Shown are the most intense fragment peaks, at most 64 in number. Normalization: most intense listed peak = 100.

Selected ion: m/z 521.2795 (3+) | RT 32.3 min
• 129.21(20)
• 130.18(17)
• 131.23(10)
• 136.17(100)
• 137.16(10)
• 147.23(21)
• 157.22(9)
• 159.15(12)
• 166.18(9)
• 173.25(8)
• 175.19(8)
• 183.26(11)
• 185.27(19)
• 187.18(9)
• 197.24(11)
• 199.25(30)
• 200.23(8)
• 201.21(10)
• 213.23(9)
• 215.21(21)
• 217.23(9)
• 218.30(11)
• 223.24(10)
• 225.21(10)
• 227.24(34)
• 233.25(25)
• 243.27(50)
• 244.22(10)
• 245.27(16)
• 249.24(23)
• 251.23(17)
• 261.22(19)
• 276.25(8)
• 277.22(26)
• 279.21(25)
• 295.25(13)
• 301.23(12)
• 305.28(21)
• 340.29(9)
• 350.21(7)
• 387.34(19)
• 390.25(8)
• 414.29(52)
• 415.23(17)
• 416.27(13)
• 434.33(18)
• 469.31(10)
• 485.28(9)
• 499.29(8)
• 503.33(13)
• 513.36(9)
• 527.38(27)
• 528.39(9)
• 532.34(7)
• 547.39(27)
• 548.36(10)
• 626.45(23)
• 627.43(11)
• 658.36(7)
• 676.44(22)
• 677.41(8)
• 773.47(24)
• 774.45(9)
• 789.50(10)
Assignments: y1 +K 147.23, y2 +A 218.30, y3 +S 305.28, y4 +E 434.33, y5 +I 547.39, y6 +E 676.44, y7 +P 773.47, y7^2 387.34, b2 +LY 277.22, b3 +H 414.29, b4 +L 527.38, b5 +V 626.45, b6 +Y 789.50, y1-H2O 129.21, y2-NH3 201.21, y6-H2O 658.36, a2 249.24, imm(Y) 136.17, b3 iso1 415.23, b4 iso1 528.39, y5 iso1 548.36, b5 iso1 627.43, y6 iso1 677.41, y7 iso1 774.45
Assignment: LYHLVYPEIESAK (confidence 0.99)
Precursor mass error: -1.4 ppm; Explained intensity: 49%; Cleavages seen: 11 of 12; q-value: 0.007; Protein match: 28S ribosomal protein S22, mitochondrial (LOC726000, A0A7M7FZT1)

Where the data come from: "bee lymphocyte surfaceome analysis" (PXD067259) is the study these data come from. Source species: Apis mellifera. Proteolytic enzyme: trypsin. Mass spectrometer: Orbitrap Exploris 240. Fragmentation method: HCD. Expect fragment mass errors of up to 0.5 m/z.